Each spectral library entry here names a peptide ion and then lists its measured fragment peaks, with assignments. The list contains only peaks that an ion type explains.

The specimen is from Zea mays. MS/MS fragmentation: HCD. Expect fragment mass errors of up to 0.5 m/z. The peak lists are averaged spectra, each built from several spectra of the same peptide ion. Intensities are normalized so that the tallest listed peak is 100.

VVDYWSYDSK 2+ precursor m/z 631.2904
1163.6/5% <y9 13C>;1162.6/12% <y9>;1064.5/28% <y8 13C>;1063.5/76% <y8>;1045.5/6% <y8-18>;949.5/9% <y7 13C>;
948.5/23% <y7>;786.5/11% <y6 13C>;785.5/39% <y6>;767.5/4% <y6-18>;600.4/8% <y5 13C>;599.4/39% <y5>;
581.3/6% <y5-18>;512.3/18% <y4>;449.3/6% <a4>;349.2/15% <y3>;314.3/25% <b3>;234.2/25% <y2>;
216.2/5% <y2-18>;199.2/30% <b2>;171.2/100% <a2>;159.1/21% <immonium W>;147.2/7% <y1>;136.0/14% <immonium Y>
Match probability: 0.99

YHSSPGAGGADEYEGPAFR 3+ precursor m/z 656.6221
1130.6/8% <b12 13C>;1129.6/20% <b12>;1084.6/8% <y9 13C>;1083.5/19% <y9>;1000.5/12% <b11>;969.5/7% <y8 13C>;
968.5/15% <y8>;885.5/10% <b10>;840.5/18% <y7 13C>;839.5/44% <y7>;815.5/8% <b9 13C>;814.5/19% <b9>;
757.4/6% <b8>;700.4/11% <b7>;682.4/9% <b7-18>;677.4/17% <y6 13C>;676.4/59% <y6>;548.4/26% <y5 13C>;
547.4/100% <y5>;530.3/7% <y5-17>;491.5/8% <y4 13C>;490.4/24% <y4>;457.3/8% <b4-18>;407.9/11% <b9^2>;
398.9/7% <b9-18^2>;393.4/8% <y3>;379.4/8% <b8^2>;322.3/11% <y2>;301.2/24% <b2>;175.2/17% <y1>;
136.0/39% <immonium Y>
Match probability: 0.99

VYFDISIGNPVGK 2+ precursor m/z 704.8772
1147.7/27% <y11 13C>;1146.7/54% <y11>;1000.6/18% <y10 13C>;999.6/42% <y10>;885.6/13% <y9 13C>;884.6/32% <y9>;
772.5/32% <y8 13C>;771.5/100% <y8>;685.5/11% <y7 13C>;684.5/33% <y7>;571.4/65% <y6>;514.4/15% <y5>
Match probability: 0.99